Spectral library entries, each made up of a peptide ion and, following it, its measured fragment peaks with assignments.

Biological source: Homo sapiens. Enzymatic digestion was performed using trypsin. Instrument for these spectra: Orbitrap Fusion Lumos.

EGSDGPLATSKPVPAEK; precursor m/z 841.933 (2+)
138.054(6)
141.650(5)
147.112(7) y1
158.461(5)
172.388(6)
175.118(10)
183.147(7)
256.092(6) b3-H2O
257.331(6)
258.143(13) y2-H2O
276.154(13) y2
298.138(10) internal PAE
347.193(10) y3
428.142(9) b5-H2O
444.243(94) y4
482.103(8)
482.276(8)
499.296(100)
616.325(18)
619.357(10) y12 2+
638.278(14) b7-H2O
640.362(36) y6
647.878(8)
685.347(7)
824.428(8)
833.909(7)
855.481(12) y8
956.536(25) y9
957.515(12)
1027.563(26) y10
1183.319(7)
1523.492(7)
How sure: firm, 99%

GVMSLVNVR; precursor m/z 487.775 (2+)
104.052(33) immonium M
110.071(10)
120.080(22)
129.102(60) a2
130.086(5)
136.075(6)
146.063(4)
147.113(9)
149.125(8)
149.133(12)
157.096(11) b2
159.091(16)
167.081(5)
169.133(6)
170.060(6)
173.128(7) internal SL-CO
175.118(18) y1
185.092(5)
185.164(8)
191.084(7) internal MS-CO
197.128(8)
199.180(4)
201.123(10) internal SL
204.134(6)
219.079(9) internal MS
227.175(4)
228.133(6)
233.165(5)
242.150(4)
247.110(4)
251.150(4)
270.108(13)
271.177(6)
274.187(4) y2
288.138(4) b3
291.166(8)
299.121(6)
300.122(7)
314.152(6)
316.149(5)
338.182(16)
341.181(10)
369.176(5)
370.202(10)
371.200(6) y3-NH3
372.155(8)
378.213(9)
388.222(39)
453.209(8)
469.277(6)
471.225(6)
566.293(5)
600.383(34) y5
607.321(4)
656.396(5)
687.414(100) y6
700.390(5)
701.388(7)
713.362(7)
718.416(5)
762.419(4)
800.447(7)
818.455(62) y7
831.496(7)
How sure: firm, 99%

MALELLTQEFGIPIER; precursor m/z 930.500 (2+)
157.133(3) internal AL-CO
175.089(9) a2
175.118(15) y1
185.127(5) internal AL
203.084(17) b2
215.138(4) internal LT
230.113(2) internal TQ
243.133(15) internal LE
271.147(4)
287.135(2) y2-NH3
304.161(6) y2
314.171(11) internal ALE
316.168(20) b3
332.127(2)
338.208(2) internal LEL-H2O
356.163(2)
356.218(11) internal LEL
359.157(2) internal TQE
374.173(3)
384.230(2)
417.218(5) a4
427.200(3) b4-H2O
427.255(11) internal ALEL
429.253(3)
439.253(3)
445.211(23) b4
465.270(3)
482.295(2)
497.272(10) y4-NH3
513.274(7)
514.298(100) y4
530.300(6) a5
540.340(4)
558.295(15) b5
626.361(3)
627.381(7) y5
641.338(3)
643.379(3)
659.333(2)
671.379(6) b6
684.404(26) y6
754.416(4) b7-H2O
772.429(4) b7
831.472(36) y7
942.504(4) y8-H2O
960.515(31) y8
1011.523(2) b9-H2O
1029.531(4) b9
1070.561(3) y9-H2O
1071.551(9) y9-NH3
1088.573(33) y9
1145.593(3)
1171.615(4) y10-H2O
1189.622(86) y10
1233.614(3) b11
1284.695(5) y11-H2O
1302.705(50) y11
1397.779(2) y12-H2O
1398.771(3) y12-NH3
1415.790(24) y12
1526.807(2) y13-H2O
1527.822(3) y13-H2O isotope
1544.835(9) y13
1657.913(3) y14
How sure: firm, 99%